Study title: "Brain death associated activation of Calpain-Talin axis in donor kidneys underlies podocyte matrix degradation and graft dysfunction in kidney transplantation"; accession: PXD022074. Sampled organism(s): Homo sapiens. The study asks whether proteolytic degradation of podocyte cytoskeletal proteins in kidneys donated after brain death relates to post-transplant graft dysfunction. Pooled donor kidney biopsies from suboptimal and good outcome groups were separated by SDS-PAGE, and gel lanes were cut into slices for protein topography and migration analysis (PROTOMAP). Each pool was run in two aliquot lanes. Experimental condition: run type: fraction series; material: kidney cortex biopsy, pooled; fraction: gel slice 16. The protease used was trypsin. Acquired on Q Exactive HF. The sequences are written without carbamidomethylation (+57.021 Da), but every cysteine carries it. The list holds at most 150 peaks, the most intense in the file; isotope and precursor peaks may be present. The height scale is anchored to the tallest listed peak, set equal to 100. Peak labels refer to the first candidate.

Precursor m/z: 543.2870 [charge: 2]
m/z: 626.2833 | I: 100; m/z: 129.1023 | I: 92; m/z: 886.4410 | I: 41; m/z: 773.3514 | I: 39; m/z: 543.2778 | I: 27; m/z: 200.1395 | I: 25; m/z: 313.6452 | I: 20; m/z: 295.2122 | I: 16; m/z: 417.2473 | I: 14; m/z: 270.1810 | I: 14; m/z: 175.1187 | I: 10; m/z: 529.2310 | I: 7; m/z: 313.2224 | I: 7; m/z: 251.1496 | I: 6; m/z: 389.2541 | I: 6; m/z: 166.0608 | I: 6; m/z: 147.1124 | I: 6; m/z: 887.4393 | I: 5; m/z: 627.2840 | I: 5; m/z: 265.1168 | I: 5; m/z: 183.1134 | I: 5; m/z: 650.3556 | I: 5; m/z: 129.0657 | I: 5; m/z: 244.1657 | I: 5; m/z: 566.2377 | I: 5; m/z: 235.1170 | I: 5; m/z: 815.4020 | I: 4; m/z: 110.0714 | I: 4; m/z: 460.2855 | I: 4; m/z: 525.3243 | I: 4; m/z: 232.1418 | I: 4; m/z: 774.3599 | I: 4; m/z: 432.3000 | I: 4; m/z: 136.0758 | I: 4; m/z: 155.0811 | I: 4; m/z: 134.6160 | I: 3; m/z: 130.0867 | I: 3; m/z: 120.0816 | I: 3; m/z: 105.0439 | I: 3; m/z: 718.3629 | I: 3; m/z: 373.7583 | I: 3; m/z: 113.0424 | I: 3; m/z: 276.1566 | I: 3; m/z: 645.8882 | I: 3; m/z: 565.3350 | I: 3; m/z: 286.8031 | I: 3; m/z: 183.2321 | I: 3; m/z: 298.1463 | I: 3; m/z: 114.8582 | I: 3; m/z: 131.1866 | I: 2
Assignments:
Imm-H: 110.07
Imm-F: 120.08
y1: 175.12
b2-NH3: 183.11
b2: 200.14
y2: 232.14
internal PH: 235.12
y4^2: 265.12
b3-H2O: 295.21
b3: 313.22
y5^2: 313.65
internal KLF: 389.25
a4: 432.30
b4: 460.29
y4: 529.23
y5: 626.28
y5 13C: 627.28
y6: 773.35
y6 13C: 774.36
y7: 886.44
y7 13C: 887.44
Peptide candidates:
1. AKLFPHCGR - 0.99
Chemical formula: C48H76N16O11S
Matched intensity: 57%
Species: Homo sapiens
Neutral mass: 1084.559 Da
Order not shown by the fragments: A1-K2, H6-C7